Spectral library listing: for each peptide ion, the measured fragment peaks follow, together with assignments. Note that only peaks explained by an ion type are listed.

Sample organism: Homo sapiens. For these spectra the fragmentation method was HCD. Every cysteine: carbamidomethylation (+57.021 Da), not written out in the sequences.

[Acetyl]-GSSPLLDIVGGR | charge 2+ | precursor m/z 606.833
158.0921/2 "y1-NH3",
169.0608/2 "b2-H2O",
175.1185/3 "y1",
183.1491/19 "internal PL-CO",
187.0715/6 "b2",
211.1443/16 "internal PL",
232.1408/3 "y2",
246.1080/6 "a3",
256.0928/30 "b3-H2O",
274.1026/6 "b3",
289.1620/22 "y3",
324.2270/2 "internal PLL",
353.1473/11 "b4-H2O",
371.1574/11 "b4",
388.2306/20 "y4",
439.2527/16 "internal PLLD",
470.2854/34 "y9++",
484.2399/11 "b5",
501.3164/27 "y5",
552.3411/2 "internal PLLDI",
597.3220/3 "b6",
616.3416/55 "y6",
729.4253/59 "y7",
842.5087/25 "y8",
939.5621/100 "y9"
Reliability: confident

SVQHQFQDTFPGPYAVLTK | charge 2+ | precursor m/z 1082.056
110.0721/12 "immonium H",
129.1032/4 "y1-H2O",
147.1137/6 "y1",
248.1622/24 "y2",
266.1268/24 "internal QH",
361.2474/38 "y3",
415.1980/12 "internal PGPY",
424.2335/13 "a4",
452.2297/28 "b4",
460.3161/14 "y4",
486.2383/27 "internal PGPYA",
531.3529/11 "y5",
580.2889/47 "b5",
585.3084/25 "internal PGPYAV",
727.3563/27 "b6",
791.4695/14 "y7",
816.8730/4 "b14++",
848.4977/5 "y8",
852.3960/6 "b15++",
855.4188/22 "b7",
916.4736/4 "y16-NH3++",
924.9750/42 "y16++",
927.5326/4 "y9-H2O",
945.5496/100 "y9",
970.4501/26 "b8",
980.0040/15 "y17-H2O++",
1053.4825/14 "b9-H2O",
1071.4829/13 "b9",
1073.0458/18 "p-H2O++",
1092.6193/22 "y10",
1190.5657/13 "a10",
1193.6731/26 "y11",
1200.5576/40 "b10-H2O",
1218.5597/50 "b10",
1308.7057/18 "y12",
1372.6378/13 "b12",
1436.7412/14 "y13",
1583.8285/29 "y14",
1694.8594/13 "y15-NH3",
1711.8848/10 "y15",
1802.8640/11 "b16",
1915.9542/5 "b17"
Reliability: confident